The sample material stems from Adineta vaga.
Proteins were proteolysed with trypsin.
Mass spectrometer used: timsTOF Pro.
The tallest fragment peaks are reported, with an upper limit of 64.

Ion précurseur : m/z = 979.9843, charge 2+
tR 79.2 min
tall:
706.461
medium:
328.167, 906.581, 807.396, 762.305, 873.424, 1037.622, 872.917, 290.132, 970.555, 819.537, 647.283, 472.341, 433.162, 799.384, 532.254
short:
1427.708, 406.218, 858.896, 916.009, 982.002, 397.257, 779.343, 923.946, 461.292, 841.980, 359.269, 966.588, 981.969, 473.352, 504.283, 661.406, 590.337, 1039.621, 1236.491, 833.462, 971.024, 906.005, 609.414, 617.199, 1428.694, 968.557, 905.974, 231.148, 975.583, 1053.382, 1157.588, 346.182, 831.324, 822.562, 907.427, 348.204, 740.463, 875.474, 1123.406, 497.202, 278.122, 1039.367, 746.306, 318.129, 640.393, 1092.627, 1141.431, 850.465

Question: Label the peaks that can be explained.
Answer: y3 +LVK (359.269), y4 +L (472.341), y5 +H (609.414), y6 +P (706.461), y7 +I (819.537), y8 +S (906.581), y9 +M (1037.622), y12 +DDC(+57.02) (1427.708), y13++ +W (807.396), y14++ +M (872.917), b3 +ITM (346.182), b4 +W (532.254), b5 +D (647.283), b6 +D (762.305), b8 +C(+57.02)M (1053.382), b3-H2O (328.167), internal MW-CO (290.132), internal MW (318.129), internal IPH (348.204), internal IPHL (461.292), y14++ isotope (873.424)

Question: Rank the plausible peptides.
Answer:
1) ITMWDDC(+57.02)MSIPHLLVK: 99%

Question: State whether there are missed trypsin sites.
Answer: Zero missed sites.

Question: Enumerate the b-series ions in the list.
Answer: b3, b4, b5, b6 and b8.

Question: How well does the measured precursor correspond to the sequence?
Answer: The error is +3.9 ppm relative to the theoretical m/z of 979.9805.

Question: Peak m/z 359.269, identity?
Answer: The identity of the m/z 359.269 peak is y3: the last 3 residues (LVK), charge 1+.